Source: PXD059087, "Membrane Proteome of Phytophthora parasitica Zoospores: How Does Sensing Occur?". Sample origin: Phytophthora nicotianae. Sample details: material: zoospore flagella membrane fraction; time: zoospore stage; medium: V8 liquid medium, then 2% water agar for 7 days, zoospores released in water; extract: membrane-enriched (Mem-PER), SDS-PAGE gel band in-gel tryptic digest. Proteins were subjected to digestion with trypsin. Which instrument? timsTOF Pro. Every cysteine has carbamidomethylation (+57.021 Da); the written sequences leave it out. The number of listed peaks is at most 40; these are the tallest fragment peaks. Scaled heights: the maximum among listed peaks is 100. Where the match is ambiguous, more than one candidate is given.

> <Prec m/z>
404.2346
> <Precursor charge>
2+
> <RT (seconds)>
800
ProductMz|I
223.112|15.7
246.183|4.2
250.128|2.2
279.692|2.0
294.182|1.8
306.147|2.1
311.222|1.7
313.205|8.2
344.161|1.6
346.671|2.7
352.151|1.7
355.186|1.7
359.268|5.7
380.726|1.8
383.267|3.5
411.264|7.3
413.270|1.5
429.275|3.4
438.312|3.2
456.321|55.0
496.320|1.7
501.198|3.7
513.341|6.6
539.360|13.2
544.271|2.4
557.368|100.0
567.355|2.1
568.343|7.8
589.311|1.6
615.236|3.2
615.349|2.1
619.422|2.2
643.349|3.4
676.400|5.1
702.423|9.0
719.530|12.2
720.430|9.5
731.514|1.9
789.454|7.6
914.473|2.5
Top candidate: SYTPLVK
Match probability: 0.90
Could also be: SYTPIVK, probability 0.05
Modified residues: none
Calculated mass: 806.4538 Da
Precursor mass error: +1.0 ppm
Explained intensity: 71%
Bond coverage: 5 of 6
Order not fixed by the main ion series: V6-K7
Fragment matches for the first candidate: y2 246.183 | y3 359.268 | y4 456.321 | y5 557.368 | y6 720.430 | b3 352.151 | y4-H2O 438.312 | y5-H2O 539.360 | y6-H2O 702.423 | b5-H2O 544.271 | b6-H2O 643.349 | a2 223.112 | TPLV internal 411.264